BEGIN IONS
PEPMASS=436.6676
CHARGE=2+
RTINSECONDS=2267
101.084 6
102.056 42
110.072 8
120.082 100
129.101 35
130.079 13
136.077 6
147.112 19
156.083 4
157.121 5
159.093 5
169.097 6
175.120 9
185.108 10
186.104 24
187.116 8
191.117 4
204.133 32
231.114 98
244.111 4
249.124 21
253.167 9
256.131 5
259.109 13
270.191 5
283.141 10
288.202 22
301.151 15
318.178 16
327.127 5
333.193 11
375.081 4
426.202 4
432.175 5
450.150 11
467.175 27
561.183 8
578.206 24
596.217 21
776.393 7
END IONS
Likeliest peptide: EFEC(+45.99)NGK
Estimated confidence: 99%
PTMs: methylthio (MMTS) blocking on C4
Calculated mass: 871.3204 Da
Precursor mass error: +0.3 ppm
Matched intensity: 55%
Backbone bonds with an ion: 5 of 6
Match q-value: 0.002
Neutral mass: 871.321 Da
Order not fixed by the main ion series: E1-F2
Annotation:
a1	102.056
immonium F	120.082
y1-18	129.101
y1	147.112
y2	204.133
a2	249.124
b2-18	259.109
y3-17	301.151
y3	318.178
y4-17	450.150
y4	467.175
y5-18	578.206
y5	596.217

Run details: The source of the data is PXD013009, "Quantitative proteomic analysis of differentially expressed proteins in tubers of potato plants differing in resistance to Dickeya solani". Species sampled: Solanum tuberosum. Recorded for this sample: material: tuber tissue. The peptides result from digestion with trypsin. Measurements were performed with Q Exactive as the instrument.